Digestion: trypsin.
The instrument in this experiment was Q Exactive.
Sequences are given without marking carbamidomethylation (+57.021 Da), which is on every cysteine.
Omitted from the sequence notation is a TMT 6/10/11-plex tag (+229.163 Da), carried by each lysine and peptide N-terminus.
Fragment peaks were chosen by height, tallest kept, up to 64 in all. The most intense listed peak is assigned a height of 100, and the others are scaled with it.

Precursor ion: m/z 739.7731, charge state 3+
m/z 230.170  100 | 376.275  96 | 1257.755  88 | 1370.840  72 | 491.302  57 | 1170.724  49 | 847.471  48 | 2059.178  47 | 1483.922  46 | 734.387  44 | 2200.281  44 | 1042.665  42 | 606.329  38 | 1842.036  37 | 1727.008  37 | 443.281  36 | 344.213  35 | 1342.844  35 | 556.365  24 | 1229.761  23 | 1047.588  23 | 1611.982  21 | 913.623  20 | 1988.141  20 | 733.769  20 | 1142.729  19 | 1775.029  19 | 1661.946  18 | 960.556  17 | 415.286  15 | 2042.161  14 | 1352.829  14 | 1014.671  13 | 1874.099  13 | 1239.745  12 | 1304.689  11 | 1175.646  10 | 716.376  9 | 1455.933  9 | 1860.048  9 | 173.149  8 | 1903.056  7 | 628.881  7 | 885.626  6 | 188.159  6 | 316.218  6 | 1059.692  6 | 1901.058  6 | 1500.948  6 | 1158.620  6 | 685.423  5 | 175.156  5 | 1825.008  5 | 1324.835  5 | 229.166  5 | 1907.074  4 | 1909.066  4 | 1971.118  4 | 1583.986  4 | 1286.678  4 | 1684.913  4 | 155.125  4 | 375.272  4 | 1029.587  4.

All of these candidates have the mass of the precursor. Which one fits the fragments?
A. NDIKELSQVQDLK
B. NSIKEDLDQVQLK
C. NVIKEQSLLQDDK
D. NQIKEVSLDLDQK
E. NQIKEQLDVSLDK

Option: C; peptide: NVIKEQSLLQDDK.

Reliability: 0.99
Identified fragments: y1 (376.275), y2 (491.302), y3 (606.329), y4 (734.387), y5 (847.471), y6 (960.556), y7 (1047.588), y8 (1175.646), y9 (1304.689), y10 (1661.946), y11 (1775.029), y12 (1874.099), b1 (344.213), b2 (443.281), b3 (556.365), b4 (913.623), b5 (1042.665), b6 (1170.724), b7 (1257.755), b8 (1370.840), b9 (1483.922), b10 (1611.982), b11 (1727.008), b12 (1842.036), y4-H2O (716.376), y8-NH3 (1158.620), y9-H2O (1286.678), b7-H2O (1239.745), b8-H2O (1352.829), b12-NH3 (1825.008), a1 (316.218), a2 (415.286), a4 (885.626), a5 (1014.671), a6 (1142.729), a7 (1229.761), a8 (1342.844), a9 (1455.933), a10 (1583.986), precursor-H2O³⁺ (733.769), cleaved tag (230.170)